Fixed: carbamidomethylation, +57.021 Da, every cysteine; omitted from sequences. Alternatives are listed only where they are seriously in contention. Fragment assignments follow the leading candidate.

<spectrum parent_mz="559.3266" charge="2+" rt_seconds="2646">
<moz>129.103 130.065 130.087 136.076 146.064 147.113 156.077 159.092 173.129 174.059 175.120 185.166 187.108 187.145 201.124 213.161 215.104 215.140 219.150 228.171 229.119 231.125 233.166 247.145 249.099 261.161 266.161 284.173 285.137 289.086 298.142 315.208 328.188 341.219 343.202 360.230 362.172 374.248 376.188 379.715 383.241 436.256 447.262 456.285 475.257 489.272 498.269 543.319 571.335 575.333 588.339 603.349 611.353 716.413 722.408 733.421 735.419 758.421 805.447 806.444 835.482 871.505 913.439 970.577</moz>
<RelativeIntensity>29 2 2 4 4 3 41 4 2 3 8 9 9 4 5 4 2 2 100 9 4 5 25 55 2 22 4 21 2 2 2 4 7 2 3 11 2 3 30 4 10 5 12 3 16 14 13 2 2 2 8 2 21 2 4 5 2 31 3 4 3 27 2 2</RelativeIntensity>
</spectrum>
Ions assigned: y1 156.077, y2 284.173, y3 383.241, y4 498.269, y5 611.353, y6 758.421, y6++ 379.715, y7 871.505, y7++ 436.256, y8 970.577, b2 247.145, b3 360.230, y2-H2O 266.161, a2 219.150, internal VI-CO 185.166, internal DV-CO 187.108, internal LD-CO 201.124, internal VI 213.161, internal DV 215.104, internal VK 228.171, internal LD 229.119, internal IF-CO 233.166, internal IF 261.161, internal LDV 328.188, internal IFL 374.248, internal FLD 376.188, internal LDVK 456.285, internal FLDV 475.257, internal IFLD 489.272
Best match: FVIFLDVKH
Confidence: secure, 99%
Modified residues: none
Calculated monoisotopic mass: 1116.6332 Da
Mass error: +4.9 ppm
Explained intensity: 78%
Backbone bonds with an ion: 8 of 8
From protein: Alpha-crystallin A chain (CRYAA, P02489)
Residues: 71-79
Specificity: one end was not made by the enzyme

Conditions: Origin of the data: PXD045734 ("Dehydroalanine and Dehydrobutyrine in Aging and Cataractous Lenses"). The sample derives from Homo sapiens. Lens regions homogenized and split into water-soluble, urea-soluble and urea-insoluble fractions; reduced, alkylated, trypsin-digested, STAGE-tip cleaned; nanoLC C18 90-min gradient, Q Exactive Plus, data-dependent HCD MS/MS. The digest was prepared with trypsin. Fragmentation was carried out by HCD.